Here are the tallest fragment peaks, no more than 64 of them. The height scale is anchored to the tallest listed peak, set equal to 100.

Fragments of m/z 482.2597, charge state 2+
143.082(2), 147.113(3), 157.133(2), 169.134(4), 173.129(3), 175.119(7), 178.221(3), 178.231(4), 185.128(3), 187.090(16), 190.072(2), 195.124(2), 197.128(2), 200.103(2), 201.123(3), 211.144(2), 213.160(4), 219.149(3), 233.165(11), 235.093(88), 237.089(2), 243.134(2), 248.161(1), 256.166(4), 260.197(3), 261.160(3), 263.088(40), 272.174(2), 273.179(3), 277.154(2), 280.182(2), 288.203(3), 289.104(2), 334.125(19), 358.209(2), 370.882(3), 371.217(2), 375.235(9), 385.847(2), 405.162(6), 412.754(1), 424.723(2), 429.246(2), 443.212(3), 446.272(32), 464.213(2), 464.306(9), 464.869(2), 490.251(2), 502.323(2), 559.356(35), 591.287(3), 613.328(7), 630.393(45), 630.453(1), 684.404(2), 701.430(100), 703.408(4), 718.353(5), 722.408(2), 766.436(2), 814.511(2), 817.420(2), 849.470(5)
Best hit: C[Methylthio]LAALASLR (99%)
Calculated mass: 962.5041 Da | Precursor error: +0.7 ppm | Intensity explained: 75% | Cleavages seen: 8 of 8 | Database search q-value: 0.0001
Ions assigned: internal AA 143.082, internal LA-CO 157.133, internal SL-CO 173.129, y1 175.119, internal LA 185.128, internal SL 201.123, a2 235.093, internal LAA 256.166, b2 263.088, y5++ 280.182, y2 288.203, b3 334.125, y3-NH3 358.209, y3 375.235, b4 405.162, y4-NH3 429.246, y4 446.272, y5 559.356, y6 630.393, y7-NH3 684.404, y7 701.430, y8 814.511

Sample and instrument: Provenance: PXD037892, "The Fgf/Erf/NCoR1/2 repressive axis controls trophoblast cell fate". The sample material stems from Mus musculus. Anti-FLAG M2 co-immunoprecipitation from nuclear extracts of Tbl1x-3xFlag trophoblast stem cells; on-bead trypsin/LysC digestion; nano RSLC coupled to Orbitrap Fusion Lumos or Q Exactive HF. Sample conditions: strain: TSGFP trophoblast stem cell line; material: trophoblast stem cells; genotype: Tbl1x-3xFlag overexpression; treatment: PD0325901; dose: 3 µM; extract: anti-FLAG co-immunoprecipitation of nuclear extract, on-bead digest; method: Orbitrap Fusion Lumos. Cleavage enzyme: trypsin. Spectra were acquired by HCD fragmentation.